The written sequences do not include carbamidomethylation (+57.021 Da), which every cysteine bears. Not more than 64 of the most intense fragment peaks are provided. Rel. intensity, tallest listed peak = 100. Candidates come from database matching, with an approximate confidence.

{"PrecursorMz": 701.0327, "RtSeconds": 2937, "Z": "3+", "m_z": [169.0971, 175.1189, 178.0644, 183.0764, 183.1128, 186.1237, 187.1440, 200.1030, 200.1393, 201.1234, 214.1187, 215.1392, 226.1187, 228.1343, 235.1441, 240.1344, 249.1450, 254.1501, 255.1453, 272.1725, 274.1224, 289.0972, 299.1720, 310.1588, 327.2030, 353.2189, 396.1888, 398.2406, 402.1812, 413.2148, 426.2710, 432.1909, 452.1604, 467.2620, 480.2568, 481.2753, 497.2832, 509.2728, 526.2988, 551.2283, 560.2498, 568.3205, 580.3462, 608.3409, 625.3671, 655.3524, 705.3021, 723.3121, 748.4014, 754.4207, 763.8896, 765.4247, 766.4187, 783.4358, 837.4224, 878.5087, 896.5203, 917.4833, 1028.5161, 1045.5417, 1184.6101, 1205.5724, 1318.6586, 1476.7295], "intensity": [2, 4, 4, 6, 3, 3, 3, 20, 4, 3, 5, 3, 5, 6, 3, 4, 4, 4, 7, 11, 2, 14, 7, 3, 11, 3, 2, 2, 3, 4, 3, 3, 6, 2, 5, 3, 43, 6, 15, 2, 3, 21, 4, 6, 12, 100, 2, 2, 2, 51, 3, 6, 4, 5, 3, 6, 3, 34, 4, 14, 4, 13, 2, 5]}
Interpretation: AQVNLVGTICQYVSAPQPR
Reliability: 0.99
Runners-up: n/a
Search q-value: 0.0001
Protein match: GILT-like protein 1 (GILT1, Q95RA9)
Stretches of unproven order: A1-Q2, G7-T8, P16-Q17
Ion assignments: y1 = 175.12, y2 = 272.17, y4 = 497.28, y4++ = 249.15, y5 = 568.32, y6 = 655.35, y7 = 754.42, y8 = 917.48, y9 = 1045.54, y10 = 1205.57, y11 = 1318.66, y13 = 1476.73, b2 = 200.10, b3 = 299.17, b4 = 413.21, b5 = 526.30, b6 = 625.37, b8 = 783.44, b9 = 896.52, b11 = 1184.61, y2-NH3 = 255.15, y4-NH3 = 480.26, y9-NH3 = 1028.52, b2-NH3 = 183.08, b4-NH3 = 396.19, b5-NH3 = 509.27, b6-NH3 = 608.34, b8-H2O = 765.42, b9-H2O = 878.51, AP internal = 169.10, VN-CO internal = 186.12, TI-CO internal = 187.14, QV-CO internal = 200.14, VN internal = 214.12, TI internal = 215.14, PQ internal = 226.12, QV internal = 228.13, IC internal = 274.12, CQ internal = 289.10, VNL internal = 327.20, ICQ internal = 402.18, VNLV internal = 426.27, GTIC internal = 432.19, CQY internal = 452.16, CQYV internal = 551.23

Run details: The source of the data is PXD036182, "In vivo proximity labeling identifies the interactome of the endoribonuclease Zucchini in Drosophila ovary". The sample derives from Drosophila melanogaster. Sample conditions: material: ovary; genotype: transgenic Zucchini-TurboID; treatment: bait: Zucchini-TurboID; extract: streptavidin-enriched biotinylated peptides. Digestion enzyme: trypsin. Measured on Orbitrap Eclipse (HCD).